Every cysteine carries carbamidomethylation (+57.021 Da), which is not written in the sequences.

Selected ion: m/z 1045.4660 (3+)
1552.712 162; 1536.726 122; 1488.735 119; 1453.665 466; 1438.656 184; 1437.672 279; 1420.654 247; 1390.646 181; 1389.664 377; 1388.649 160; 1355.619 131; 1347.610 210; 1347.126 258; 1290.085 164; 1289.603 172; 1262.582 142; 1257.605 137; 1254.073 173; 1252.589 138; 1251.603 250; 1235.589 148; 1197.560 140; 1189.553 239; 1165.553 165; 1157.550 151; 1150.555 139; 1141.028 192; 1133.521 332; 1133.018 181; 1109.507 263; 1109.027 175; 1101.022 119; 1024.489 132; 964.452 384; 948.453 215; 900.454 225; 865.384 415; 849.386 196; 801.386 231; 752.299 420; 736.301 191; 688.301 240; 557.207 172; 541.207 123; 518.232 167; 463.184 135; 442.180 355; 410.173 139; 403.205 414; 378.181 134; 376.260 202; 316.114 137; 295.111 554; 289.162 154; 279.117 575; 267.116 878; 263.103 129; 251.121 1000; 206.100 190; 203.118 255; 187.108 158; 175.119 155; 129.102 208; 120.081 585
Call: M(+15.99)FFDAELSQMQTHVSDTSVVLSM(+15.99)DNNR
Confidence: 99%
Elemental formula: C130H204N36O48S3; Calculated monoisotopic mass: 3133.3791 Da; Precursor error: -0.9 ppm; Backbone bonds with an ion: 16 of 26; Organism: Homo sapiens
Fragment assignments: 267.12 is a2; 120.08 is imm. F; 295.11 is b2; 1453.67 is y13; 752.30 is y6; 865.38 is y7; 403.21 is y3; 964.45 is y8; 1389.66 is y13-CH4SO; 442.18 is b3; 1133.52 is y10-NH3; 1251.60 is y11; 1420.65 is y25²⁺; 688.30 is y6-CH4SO; 1189.55 is y21²⁺; 801.39 is y7-CH4SO; 900.45 is y8-CH4SO; 1133.02 is y20²⁺; 1254.07 is y22²⁺; 1289.60 is y23²⁺; 557.21 is b4; 518.23 is y4; 1388.65 is y25-CH4SO²⁺; 187.11 is VS internal; 175.12 is y1; 289.16 is y2; 1150.56 is y10; 410.17 is FFD internal; 316.11 is DAE internal; 1257.61 is y23-CH4SO²⁺; 463.18 is FDAE internal; 378.18 is b3-CH4SO; 263.10 is FD internal; 1101.02 is y20-CH4SO²⁺; 1488.74 is y14-CH4SO

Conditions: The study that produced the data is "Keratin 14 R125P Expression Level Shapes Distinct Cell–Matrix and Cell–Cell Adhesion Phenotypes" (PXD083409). Sample origin: Homo sapiens. Experimental condition: material: integrin adhesion complexes from keratinocytes; time: 72 h culture; extract: DTBP-crosslinked integrin adhesion complex isolation, in-gel trypsin digestion. Digestion of the proteins employed trypsin. Acquired on Q Exactive HF.